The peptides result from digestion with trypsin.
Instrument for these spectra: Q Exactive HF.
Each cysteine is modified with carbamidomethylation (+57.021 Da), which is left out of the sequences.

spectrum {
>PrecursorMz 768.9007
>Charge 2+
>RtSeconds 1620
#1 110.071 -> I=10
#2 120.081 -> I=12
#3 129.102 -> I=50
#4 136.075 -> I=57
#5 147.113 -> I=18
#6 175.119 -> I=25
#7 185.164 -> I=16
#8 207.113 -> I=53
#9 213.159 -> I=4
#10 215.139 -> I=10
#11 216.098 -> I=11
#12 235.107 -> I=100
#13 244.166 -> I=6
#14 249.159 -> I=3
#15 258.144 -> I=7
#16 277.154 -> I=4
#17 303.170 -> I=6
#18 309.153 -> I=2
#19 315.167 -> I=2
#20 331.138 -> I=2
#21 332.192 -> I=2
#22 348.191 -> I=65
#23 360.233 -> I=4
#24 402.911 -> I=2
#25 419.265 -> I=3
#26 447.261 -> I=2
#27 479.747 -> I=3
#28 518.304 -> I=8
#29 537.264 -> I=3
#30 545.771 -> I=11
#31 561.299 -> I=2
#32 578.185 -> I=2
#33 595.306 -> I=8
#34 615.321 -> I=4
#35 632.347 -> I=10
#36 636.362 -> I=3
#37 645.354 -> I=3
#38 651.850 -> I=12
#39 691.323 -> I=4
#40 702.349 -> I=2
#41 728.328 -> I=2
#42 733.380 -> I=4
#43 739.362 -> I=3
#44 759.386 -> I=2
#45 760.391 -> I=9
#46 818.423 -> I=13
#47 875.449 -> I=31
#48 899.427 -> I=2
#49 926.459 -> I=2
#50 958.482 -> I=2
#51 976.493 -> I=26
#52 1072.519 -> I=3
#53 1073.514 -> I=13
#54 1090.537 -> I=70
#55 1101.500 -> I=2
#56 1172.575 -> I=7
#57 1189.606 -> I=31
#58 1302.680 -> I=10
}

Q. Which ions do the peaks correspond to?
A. y1 +R at 175.119, y3 +GK at 360.233, y5 +GT at 518.304, y6 +N at 632.347, y7 +W at 818.423, y8 +G at 875.449, y9 +T at 976.493, y10 +N at 1090.537, y10++ at 545.771, y11 +V at 1189.606, y11++ at 595.306, y12 +L at 1302.680, y12++ at 651.850, y13++ +Y at 733.380, b2 +AY at 235.107, b3 +L at 348.191, b4 +V at 447.261, b5 +N at 561.299, y6-NH3 at 615.321, y9-H2O at 958.482, y9-H2O++ at 479.747, y10-H2O at 1072.519, y10-NH3 at 1073.514, y10-NH3++ at 537.264, y11-NH3 at 1172.575, b7-NH3 at 702.349, a2 at 207.113, a4 at 419.265, precursor-NH3++ at 760.391, int(LV-CO) at 185.164, int(LV) at 213.159, int(NT) at 216.098, int(YL-CO) at 249.159, int(YL) at 277.154, int(VNT) at 315.167, imm. Y at 136.075

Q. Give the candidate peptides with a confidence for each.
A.
* AYLVNTGWNGTGKR (99%)

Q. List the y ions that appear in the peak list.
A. y1, y3, y5, y6, y7, y8, y9, y10, y11, y12 and y13.